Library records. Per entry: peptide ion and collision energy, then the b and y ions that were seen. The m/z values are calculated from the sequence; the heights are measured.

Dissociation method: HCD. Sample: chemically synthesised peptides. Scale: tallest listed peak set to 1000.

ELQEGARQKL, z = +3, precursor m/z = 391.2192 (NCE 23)
401.23|1000 [y7²⁺]
465.26|787 [y8²⁺]
336.71|766 [y6²⁺]
132.10|85 [y1]
521.80|85 [y9²⁺]
672.42|85 [y6]
308.20|43 [y5²⁺]
520.78|43 [b9²⁺]
243.13|21 [b2]
801.46|21 [y7]

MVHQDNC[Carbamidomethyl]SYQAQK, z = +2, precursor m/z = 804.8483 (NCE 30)
689.79|1000 [y11²⁺]
368.18|540 [b3]
1113.46|320 [y9]
346.21|290 [y3]
1241.52|290 [y10]
147.11|170 [y1]
998.44|160 [y8]
275.17|150 [y2]
474.27|120 [y4]
496.23|120 [b4]
1263.49|120 [b10]
884.39|90 [y7]
611.26|50 [b5]
1135.43|50 [b9]
1334.53|50 [b11]
637.33|40 [y5]
724.36|40 [y6]
885.33|40 [b7]
621.26|30 [y10²⁺]
972.37|30 [b8]

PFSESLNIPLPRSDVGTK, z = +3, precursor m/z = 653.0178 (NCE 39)
1069.60|1000 [y10]
245.13|170 [b2]
859.46|160 [y8]
404.25|150 [y4]
147.11|130 [y1]
535.30|110 [y10²⁺]
1296.73|110 [y12]
332.16|80 [b3]
1182.68|80 [y11]
305.18|70 [y3]
248.16|60 [y2]
461.20|30 [b4]
548.24|30 [b5]
972.55|30 [y9]
430.24|20 [y8²⁺]
591.85|20 [y11²⁺]
606.31|20 [y6]
661.32|20 [b6]
775.36|20 [b7]
856.96|20 [y16²⁺]
1409.81|20 [y13]
648.87|10 [y12²⁺]
705.41|10 [y13²⁺]
1496.84|10 [y14]

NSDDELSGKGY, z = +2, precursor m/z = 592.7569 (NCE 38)
511.25|1000 [y5]
424.22|580 [y4]
202.08|570 [b2]
367.20|480 [y3]
624.34|360 [y6]
182.08|270 [y1]
239.10|180 [y2]
868.40|140 [y8]
432.14|130 [b4]
983.43|120 [y9]
753.38|110 [y7]
317.11|100 [b3]
561.18|60 [b5]
1070.46|60 [y10]